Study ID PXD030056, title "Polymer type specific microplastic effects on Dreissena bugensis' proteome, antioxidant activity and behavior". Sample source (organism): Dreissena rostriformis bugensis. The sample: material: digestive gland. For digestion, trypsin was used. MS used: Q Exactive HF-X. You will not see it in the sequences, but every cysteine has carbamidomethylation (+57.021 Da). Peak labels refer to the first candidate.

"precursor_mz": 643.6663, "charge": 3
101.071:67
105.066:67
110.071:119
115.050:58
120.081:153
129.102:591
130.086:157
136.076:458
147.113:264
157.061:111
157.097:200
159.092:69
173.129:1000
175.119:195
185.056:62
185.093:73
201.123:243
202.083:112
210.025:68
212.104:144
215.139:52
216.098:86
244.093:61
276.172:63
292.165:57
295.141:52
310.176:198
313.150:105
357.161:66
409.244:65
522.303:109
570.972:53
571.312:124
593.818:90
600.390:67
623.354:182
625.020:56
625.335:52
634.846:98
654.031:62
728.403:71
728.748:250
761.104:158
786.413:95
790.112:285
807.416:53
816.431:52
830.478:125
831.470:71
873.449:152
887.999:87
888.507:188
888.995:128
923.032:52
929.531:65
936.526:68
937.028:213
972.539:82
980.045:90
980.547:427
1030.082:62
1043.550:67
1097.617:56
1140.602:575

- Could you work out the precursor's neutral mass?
  The expression (m/z − 1.00728) × 3 evaluates to 1927.977 Da.

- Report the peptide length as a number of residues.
  The peptide is 17 residues long.

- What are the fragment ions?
  y1+ +R at 175.12 | y4+ +AYL at 522.30 | y5+ +T at 623.35 | y6+ +Y at 786.41 | y7+ +S at 873.45 | y9+ +GL at 1043.55 | y10+ +P at 1140.60 | y11++ +K at 634.85 | b2+ +SN at 202.08 | y14-NH3++ at 807.42 | b2-NH3+ at 185.06 | internal PNT-H2O at 295.14 | internal PNT at 313.15 | imm(F) at 120.08 | imm(Y) at 136.08

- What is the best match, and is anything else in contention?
  SNPNTFKPGLSYTAYLR
Confidence: 0.99

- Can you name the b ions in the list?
  b2.

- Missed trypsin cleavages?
  Missed sites: 0.

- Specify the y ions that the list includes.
  y1, y4, y5, y6, y7, y9, y10 and y11.